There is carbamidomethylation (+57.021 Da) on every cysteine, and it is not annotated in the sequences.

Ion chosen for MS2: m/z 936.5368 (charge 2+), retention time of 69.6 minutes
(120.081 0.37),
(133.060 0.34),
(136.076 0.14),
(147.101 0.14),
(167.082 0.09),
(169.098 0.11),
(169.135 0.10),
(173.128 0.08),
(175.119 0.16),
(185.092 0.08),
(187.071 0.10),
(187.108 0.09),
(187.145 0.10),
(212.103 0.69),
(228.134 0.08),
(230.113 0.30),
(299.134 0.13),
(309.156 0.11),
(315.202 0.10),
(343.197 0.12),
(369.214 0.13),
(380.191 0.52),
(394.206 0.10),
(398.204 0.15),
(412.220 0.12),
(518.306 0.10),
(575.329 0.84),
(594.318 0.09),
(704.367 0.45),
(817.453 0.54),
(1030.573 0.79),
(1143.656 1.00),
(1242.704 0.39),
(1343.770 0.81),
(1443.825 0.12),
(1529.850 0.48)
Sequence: ASAISVTVLNVIEGPVFR (99%)
Formula: C85H142N22O25
Calculated mass: 1871.0516 Da
Bonds covered: 11 of 17
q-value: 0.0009
Species: Homo sapiens
Measured neutral mass: 1871.059 Da
Order not fixed by the main ion series: A1-A3, S5-V6, N10-V11, P15-F17
Fragment assignments:
| m/z | ion |
|---|---|
| 120.081 | Imm-F |
| 169.098 | int SV-H2O |
| 175.119 | y1 |
| 187.071 | int EG |
| 187.108 | int SV |
| 212.103 | b3-H2O |
| 228.134 | int LN |
| 230.113 | b3 |
| 315.202 | a4 |
| 343.197 | b4 |
| 412.220 | b5-H2O |
| 518.306 | y4 |
| 575.329 | y5 |
| 704.367 | y6 |
| 817.453 | y7 |
| 1030.573 | y9 |
| 1143.656 | y10 |
| 1242.704 | y11 |
| 1343.770 | y12 |
| 1529.850 | y14 |

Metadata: Taxonomy: Homo sapiens. Sample conditions: strain: Hep3B; material: nuclear extract; genotype: stable Flag-OTUD5 overexpression; treatment: bait: Flag-OTUD5; medium: DMEM with 10% FBS; extract: anti-Flag M2 immunoprecipitation. Proteins were proteolysed with trypsin. Precursors were fragmented using HCD; instrument: Q Exactive HF.